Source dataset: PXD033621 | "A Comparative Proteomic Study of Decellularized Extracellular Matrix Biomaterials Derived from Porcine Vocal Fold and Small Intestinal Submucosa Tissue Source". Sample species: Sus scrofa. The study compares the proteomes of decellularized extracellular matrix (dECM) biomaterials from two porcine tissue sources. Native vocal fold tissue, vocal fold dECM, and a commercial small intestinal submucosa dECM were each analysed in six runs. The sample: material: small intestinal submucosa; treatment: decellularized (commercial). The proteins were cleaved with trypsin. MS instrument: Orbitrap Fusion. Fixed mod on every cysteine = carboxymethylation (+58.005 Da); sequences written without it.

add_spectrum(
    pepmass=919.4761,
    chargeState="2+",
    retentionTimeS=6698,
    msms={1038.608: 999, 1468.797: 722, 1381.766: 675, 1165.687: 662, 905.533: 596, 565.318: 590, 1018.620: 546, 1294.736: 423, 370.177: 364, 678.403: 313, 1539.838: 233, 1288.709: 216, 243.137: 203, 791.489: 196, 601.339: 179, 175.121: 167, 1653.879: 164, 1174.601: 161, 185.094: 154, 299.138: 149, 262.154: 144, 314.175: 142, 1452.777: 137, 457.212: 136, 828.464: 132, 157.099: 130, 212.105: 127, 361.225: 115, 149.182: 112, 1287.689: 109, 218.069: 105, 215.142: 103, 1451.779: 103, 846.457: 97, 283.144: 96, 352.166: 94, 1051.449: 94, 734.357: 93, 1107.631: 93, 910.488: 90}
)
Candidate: SPNASSEFLNLIGFVSR
Confidence: near certain
Modified residues: none | Monoisotopic mass: 1836.9370 Da | Precursor error: +0.3 ppm | Matched intensity: 72% | Order not fixed by the main ion series: S1-P2, G13-F14
Annotated peaks: 1468.797 [y13]; 1381.766 [y12]; 1165.687 [y10]; 905.533 [y8]; 565.318 [y5]; 1018.620 [y9]; 1294.736 [y11]; 370.177 [b4]; 678.403 [y6]; 1539.838 [y14]; 791.489 [y7]; 175.121 [y1]; 1653.879 [y15]; 185.094 [b2]; 299.138 [b3]; 262.154 [y2]; 1452.777 [y13-17+i]; 457.212 [b5]; 157.099 [a2]; 212.105 [internal PN]; 361.225 [y3]; 1451.779 [y13-17]; 283.144 [internal PNA]; 352.166 [b4-18]; 910.488 [p-18(2+)]